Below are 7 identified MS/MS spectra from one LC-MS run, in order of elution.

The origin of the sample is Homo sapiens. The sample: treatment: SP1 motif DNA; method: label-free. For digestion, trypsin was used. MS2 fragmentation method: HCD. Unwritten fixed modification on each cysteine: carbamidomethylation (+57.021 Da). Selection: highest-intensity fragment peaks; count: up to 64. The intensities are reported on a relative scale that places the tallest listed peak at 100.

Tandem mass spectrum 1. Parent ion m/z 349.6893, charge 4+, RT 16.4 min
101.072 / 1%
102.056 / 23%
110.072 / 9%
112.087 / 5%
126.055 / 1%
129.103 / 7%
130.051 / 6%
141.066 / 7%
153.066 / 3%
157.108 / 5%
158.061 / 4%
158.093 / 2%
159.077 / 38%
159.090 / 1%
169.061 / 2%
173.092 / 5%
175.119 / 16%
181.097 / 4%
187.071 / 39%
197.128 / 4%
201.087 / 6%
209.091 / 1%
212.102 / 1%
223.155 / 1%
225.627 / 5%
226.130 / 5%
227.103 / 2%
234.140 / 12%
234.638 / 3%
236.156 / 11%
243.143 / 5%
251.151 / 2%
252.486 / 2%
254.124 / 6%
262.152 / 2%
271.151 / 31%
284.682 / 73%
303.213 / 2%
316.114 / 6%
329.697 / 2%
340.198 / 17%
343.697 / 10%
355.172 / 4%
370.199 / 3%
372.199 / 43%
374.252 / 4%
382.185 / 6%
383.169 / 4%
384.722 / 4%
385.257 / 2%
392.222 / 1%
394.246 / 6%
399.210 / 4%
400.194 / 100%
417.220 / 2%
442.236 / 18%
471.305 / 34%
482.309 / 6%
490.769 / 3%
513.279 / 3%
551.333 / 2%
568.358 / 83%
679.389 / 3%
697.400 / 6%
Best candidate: RNEIDAEPPAKR
Estimated confidence: 99%
Runners-up: nothing close
Fragment ions: immonium E = 102.056; immonium R-NH3 = 112.087; y1-H2O = 157.108; y1-NH3 = 158.093; internal DA-CO = 159.077; internal AE-CO = 173.092; y1 = 175.119; internal DA = 187.071; internal AE = 201.087; internal EP-H2O = 209.091; internal EP = 227.103; y4²⁺ = 236.156; b2-NH3 = 254.124; b2 = 271.151; y5²⁺ = 284.682; y2 = 303.213; internal DAE = 316.114; y6-H2O²⁺ = 340.198; a3 = 372.199; y3 = 374.252; b3-H2O = 382.185; b3-NH3 = 383.169; y7²⁺ = 384.722; internal PPAK = 394.246; b3 = 400.194; y8²⁺ = 442.236; y4 = 471.305; b4 = 513.279; y5-NH3 = 551.333; y5 = 568.358; y6-H2O = 679.389; y6 = 697.400

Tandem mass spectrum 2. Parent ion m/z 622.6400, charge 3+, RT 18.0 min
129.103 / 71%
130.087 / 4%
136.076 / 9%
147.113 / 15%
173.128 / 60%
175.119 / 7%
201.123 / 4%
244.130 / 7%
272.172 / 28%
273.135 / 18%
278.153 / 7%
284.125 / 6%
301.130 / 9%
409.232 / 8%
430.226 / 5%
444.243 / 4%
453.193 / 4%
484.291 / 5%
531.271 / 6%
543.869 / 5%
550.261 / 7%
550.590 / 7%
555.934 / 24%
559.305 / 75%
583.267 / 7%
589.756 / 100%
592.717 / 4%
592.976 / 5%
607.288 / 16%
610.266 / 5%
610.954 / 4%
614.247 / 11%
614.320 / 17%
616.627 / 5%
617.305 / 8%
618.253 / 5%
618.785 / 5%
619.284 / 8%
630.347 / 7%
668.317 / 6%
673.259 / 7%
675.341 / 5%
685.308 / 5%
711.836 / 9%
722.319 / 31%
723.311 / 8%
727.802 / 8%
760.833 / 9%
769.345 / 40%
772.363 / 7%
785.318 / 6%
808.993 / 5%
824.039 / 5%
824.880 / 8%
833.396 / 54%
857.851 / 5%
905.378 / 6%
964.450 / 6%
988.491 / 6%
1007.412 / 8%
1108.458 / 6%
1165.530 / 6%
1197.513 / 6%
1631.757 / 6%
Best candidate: SLKDSVASNNKDQNSMK
Estimated confidence: 99%
Runners-up: nothing close
Fragment ions: y1-H2O = 129.103; y1-NH3 = 130.087; y1 = 147.113; a2 = 173.128; b2 = 201.123; y2 = 278.153; internal KDSV = 430.226; b4 = 444.243; b5 = 531.271; y15³⁺ = 555.934; y10²⁺ = 583.267; y5 = 607.288; y11-NH3²⁺ = 610.266; p-H2O³⁺ = 616.627; y11²⁺ = 618.785; y11²⁺ M+1 = 619.284; b6 = 630.347; y12²⁺ = 668.317; y13²⁺ = 711.836; y6 = 722.319; y14-NH3²⁺ = 760.833; y14²⁺ = 769.345; y15-NH3²⁺ = 824.880; y15²⁺ = 833.396; y8 = 964.450; y10 = 1165.530

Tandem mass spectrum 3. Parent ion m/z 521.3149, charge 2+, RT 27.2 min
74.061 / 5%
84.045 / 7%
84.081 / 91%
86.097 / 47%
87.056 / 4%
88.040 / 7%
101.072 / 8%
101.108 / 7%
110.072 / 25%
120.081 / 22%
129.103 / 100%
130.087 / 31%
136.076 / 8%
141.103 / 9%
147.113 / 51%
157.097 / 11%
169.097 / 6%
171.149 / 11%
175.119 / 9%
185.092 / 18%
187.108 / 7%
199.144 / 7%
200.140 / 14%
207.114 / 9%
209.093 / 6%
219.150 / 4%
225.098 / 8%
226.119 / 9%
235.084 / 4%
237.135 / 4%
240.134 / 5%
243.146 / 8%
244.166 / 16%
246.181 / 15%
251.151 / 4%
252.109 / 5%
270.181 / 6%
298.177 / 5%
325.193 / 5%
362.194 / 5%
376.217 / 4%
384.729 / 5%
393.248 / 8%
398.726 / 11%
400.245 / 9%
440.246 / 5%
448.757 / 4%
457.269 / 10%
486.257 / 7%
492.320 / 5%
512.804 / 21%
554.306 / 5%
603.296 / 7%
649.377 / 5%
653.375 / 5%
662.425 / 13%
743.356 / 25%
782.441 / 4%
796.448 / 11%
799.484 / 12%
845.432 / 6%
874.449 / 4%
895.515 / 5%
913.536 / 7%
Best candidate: KNHGLVFVK
Estimated confidence: 99%
Runners-up: nothing close
Fragment ions: immonium K-NH3 = 84.081; immonium L/I = 86.097; immonium N = 87.056; a1 = 101.108; immonium H = 110.072; immonium F = 120.081; y1-H2O = 129.103; y1-NH3 = 130.087; y1 = 147.113; b2-NH3 = 226.119; b2 = 243.146; y2 = 246.181; internal NH = 252.109; internal GLV = 270.181; b6²⁺ = 325.193; b3-H2O = 362.194; y3 = 393.248; b7²⁺ = 398.726; y7²⁺ = 400.245; y8-NH3²⁺ = 448.757; y8²⁺ = 457.269; y4 = 492.320; p-NH3²⁺ = 512.804; b6 = 649.377; y6 = 662.425; b7 = 796.448; y7 = 799.484; b8 = 895.515; y8 = 913.536

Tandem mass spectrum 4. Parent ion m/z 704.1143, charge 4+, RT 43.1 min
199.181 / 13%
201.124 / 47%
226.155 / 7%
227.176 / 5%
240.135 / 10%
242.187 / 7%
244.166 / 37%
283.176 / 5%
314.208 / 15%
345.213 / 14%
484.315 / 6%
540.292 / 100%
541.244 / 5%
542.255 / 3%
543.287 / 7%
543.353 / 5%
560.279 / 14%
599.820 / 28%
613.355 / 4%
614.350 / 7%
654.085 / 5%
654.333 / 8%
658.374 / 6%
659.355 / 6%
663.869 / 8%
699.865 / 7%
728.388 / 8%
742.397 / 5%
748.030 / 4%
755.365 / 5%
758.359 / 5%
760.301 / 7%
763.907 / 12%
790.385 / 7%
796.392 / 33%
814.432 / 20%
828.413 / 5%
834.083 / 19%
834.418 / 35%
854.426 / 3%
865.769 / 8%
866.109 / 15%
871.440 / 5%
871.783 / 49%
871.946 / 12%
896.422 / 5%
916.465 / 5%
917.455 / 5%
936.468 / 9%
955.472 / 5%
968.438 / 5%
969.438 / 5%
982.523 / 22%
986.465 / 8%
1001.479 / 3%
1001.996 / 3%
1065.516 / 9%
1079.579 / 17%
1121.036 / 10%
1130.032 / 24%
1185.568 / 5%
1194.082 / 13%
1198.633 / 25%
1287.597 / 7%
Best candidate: TVIIKEEEEDTAEKPGKEEDVVTPK
Estimated confidence: 99%
Runners-up: nothing close
Fragment ions: internal II-CO = 199.181; b2 = 201.124; y2-H2O = 226.155; internal II = 227.176; internal IK = 242.187; y2 = 244.166; internal KPG = 283.176; b3 = 314.208; y3 = 345.213; internal IIKE = 484.315; y15³⁺ = 543.287; y5 = 543.353; y11²⁺ = 599.820; y23⁴⁺ = 654.085; y23⁴⁺ M+1 = 654.333; y6 = 658.374; y12²⁺ = 663.869; y13²⁺ = 728.388; y14²⁺ = 763.907; y21³⁺ = 796.392; y15²⁺ = 814.432; y22³⁺ = 834.083; y22³⁺ M+1 = 834.418; y23³⁺ = 871.783; y16²⁺ = 871.946; y8 = 916.465; y17²⁺ = 936.468; y19²⁺ = 1065.516; y20-H2O²⁺ = 1121.036; y20²⁺ = 1130.032; y21²⁺ = 1194.082; y11 = 1198.633

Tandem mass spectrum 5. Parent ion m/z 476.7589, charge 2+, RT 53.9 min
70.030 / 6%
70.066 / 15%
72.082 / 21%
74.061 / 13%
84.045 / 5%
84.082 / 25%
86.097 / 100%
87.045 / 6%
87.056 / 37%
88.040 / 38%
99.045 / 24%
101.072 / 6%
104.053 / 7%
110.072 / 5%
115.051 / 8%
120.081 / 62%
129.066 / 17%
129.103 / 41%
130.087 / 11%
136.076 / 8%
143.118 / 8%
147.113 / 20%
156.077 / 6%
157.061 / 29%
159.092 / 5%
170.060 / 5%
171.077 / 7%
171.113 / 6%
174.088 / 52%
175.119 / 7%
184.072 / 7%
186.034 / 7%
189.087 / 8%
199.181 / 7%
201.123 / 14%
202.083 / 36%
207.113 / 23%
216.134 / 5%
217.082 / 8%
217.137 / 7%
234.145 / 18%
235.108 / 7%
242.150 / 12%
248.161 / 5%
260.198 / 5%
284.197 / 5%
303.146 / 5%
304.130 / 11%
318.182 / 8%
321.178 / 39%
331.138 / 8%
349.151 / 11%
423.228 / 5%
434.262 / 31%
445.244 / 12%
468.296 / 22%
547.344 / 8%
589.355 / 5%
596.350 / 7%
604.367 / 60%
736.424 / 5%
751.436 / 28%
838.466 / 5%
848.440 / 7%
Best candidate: NSFGILSSK
Estimated confidence: 99%
Runners-up: nothing close
Fragment ions: immonium K-NH3 = 84.082; immonium L/I = 86.097; a1 = 87.056; immonium F = 120.081; y1-H2O = 129.103; y1-NH3 = 130.087; internal GI-CO = 143.118; y1 = 147.113; internal GI = 171.113; a2 = 174.088; b2-H2O = 184.072; internal LS = 201.123; b2 = 202.083; internal SF-CO = 207.113; y2-H2O = 216.134; y2 = 234.145; internal SF = 235.108; internal GIL = 284.197; internal FGI = 318.182; y3 = 321.178; b3-H2O = 331.138; b3 = 349.151; y4 = 434.262; y5 = 547.344; y6 = 604.367; y7 = 751.436; y8 = 838.466

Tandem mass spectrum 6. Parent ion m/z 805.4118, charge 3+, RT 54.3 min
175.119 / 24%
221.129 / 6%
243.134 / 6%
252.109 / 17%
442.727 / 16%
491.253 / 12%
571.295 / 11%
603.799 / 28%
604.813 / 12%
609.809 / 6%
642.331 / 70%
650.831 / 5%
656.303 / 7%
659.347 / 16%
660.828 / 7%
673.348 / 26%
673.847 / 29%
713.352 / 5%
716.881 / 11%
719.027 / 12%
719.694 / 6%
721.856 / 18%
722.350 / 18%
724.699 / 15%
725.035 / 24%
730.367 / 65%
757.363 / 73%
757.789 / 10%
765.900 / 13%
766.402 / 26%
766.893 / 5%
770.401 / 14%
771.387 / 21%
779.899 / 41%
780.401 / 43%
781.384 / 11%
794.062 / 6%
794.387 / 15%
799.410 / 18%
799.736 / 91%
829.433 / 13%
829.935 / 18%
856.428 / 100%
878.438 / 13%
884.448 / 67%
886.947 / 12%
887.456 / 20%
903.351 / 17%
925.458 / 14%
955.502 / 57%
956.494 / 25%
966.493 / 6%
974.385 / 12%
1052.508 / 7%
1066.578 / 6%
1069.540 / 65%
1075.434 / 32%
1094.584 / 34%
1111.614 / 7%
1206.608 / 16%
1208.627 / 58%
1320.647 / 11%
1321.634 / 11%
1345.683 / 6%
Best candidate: LELREENPLNHNVVDASTAHR
Estimated confidence: 99%
Runners-up: nothing close
Fragment ions: y1 = 175.119; b2 = 243.134; internal NH = 252.109; b7²⁺ = 442.727; b8²⁺ = 491.253; y5 = 571.295; y11²⁺ = 603.799; b10²⁺ = 604.813; y6 = 642.331; y12²⁺ = 660.828; b11²⁺ = 673.348; b11²⁺ M+1 = 673.847; b12-NH3²⁺ = 721.856; y19³⁺ = 724.699; y19³⁺ M+1 = 725.035; b12²⁺ = 730.367; y7 = 757.363; y14²⁺ = 765.900; b6 = 770.401; b13-NH3²⁺ = 771.387; b13²⁺ = 779.899; b13²⁺ M+1 = 780.401; p-H2O³⁺ = 799.410; p-NH3³⁺ = 799.736; b14²⁺ = 829.433; b14²⁺ M+1 = 829.935; y8 = 856.428; b15-NH3²⁺ = 878.438; b7 = 884.448; b15²⁺ = 886.947; b15²⁺ M+1 = 887.456; y9 = 955.502; y10-NH3 = 1052.508; y10 = 1069.540; b9 = 1094.584; y11 = 1206.608; b10 = 1208.627; y12 = 1320.647; b11 = 1345.683

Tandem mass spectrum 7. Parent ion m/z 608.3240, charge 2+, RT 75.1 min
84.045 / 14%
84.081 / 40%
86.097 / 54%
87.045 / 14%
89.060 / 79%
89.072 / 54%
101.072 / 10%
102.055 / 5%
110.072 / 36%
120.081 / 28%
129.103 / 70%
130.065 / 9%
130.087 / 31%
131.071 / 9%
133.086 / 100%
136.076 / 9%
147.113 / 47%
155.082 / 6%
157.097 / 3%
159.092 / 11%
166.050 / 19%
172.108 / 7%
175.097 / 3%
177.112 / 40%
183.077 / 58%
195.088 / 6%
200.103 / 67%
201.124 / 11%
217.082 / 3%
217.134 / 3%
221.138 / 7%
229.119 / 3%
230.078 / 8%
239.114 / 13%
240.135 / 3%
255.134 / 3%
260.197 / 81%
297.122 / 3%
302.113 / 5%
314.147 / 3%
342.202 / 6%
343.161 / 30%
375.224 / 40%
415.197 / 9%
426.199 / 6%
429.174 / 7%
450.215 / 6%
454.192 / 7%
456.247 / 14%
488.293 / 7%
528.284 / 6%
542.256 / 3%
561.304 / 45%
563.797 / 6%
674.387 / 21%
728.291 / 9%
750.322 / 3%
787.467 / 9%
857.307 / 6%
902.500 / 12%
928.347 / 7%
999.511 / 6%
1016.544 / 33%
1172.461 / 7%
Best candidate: AQNDLIWN(+0.98)IK
Estimated confidence: 99%
Runners-up: nothing close
Fragment ions: immonium Q-NH3 = 84.045; immonium K-NH3 = 84.081; immonium L/I = 86.097; immonium Q = 101.072; y1-H2O = 129.103; y1-NH3 = 130.087; y1 = 147.113; immonium W = 159.092; a2 = 172.108; b2-NH3 = 183.077; b2 = 200.103; internal DL-CO = 201.124; internal DL = 229.119; internal ND = 230.078; y2 = 260.197; b3-NH3 = 297.122; internal WN(+0.98) = 302.113; b3 = 314.147; internal DLI = 342.202; internal NDL = 343.161; y3 = 375.224; internal IWN(+0.98) = 415.197; b4 = 429.174; internal NDLI = 456.247; internal DLIW = 528.284; b5 = 542.256; y4 = 561.304; y9-H2O²⁺ = 563.797; y5 = 674.387; y6 = 787.467; y7 = 902.500; y8-NH3 = 999.511; y8 = 1016.544